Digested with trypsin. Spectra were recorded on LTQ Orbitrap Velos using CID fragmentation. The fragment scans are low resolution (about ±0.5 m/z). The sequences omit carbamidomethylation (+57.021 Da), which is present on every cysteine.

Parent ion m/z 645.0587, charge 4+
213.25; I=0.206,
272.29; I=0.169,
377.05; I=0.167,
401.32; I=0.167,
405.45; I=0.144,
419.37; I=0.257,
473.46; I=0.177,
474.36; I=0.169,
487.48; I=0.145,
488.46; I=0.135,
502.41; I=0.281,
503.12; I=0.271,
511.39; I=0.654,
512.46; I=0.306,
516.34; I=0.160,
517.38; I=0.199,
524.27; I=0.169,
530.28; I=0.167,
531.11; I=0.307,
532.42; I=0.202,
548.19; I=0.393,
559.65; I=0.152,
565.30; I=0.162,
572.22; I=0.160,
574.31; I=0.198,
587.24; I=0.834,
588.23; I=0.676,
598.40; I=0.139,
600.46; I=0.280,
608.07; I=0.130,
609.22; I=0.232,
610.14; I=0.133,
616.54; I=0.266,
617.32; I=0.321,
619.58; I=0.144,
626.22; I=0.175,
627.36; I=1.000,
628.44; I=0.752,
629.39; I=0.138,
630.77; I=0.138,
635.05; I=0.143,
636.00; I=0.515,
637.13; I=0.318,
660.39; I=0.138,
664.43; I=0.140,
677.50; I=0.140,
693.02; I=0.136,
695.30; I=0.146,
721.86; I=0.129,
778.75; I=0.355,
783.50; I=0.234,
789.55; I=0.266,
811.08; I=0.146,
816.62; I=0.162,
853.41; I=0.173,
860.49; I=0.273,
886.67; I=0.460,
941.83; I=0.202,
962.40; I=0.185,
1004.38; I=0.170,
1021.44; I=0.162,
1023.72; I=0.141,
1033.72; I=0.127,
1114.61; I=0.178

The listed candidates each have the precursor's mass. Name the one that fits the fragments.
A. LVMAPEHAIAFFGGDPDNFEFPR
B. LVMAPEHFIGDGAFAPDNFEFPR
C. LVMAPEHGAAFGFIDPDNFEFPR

A - LVMAPEHAIAFFGGDPDNFEFPR.

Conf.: almost certain
Ion assignments:
* 511.39 = y(8)(2+)
* 548.19 = y(4)
* 778.75 = b(15)(2+) or b(7)
* 419.37 = y(3)
* 213.25 = b(2)
* 517.38 = b(10)(2+)
* 626.22 = y(11)(2+)
* 272.29 = y(2)
* 401.32 = y(3)-H2O
* 1021.44 = y(8)
* 695.30 = y(5)
* 405.45 = y(6)(2+)
* 664.43 = b(12)(2+)
* 693.02 = b(13)(2+)
* 721.86 = b(14)(2+) or y(19)(3+)
* 1033.72 = b(10) or y(18)(2+)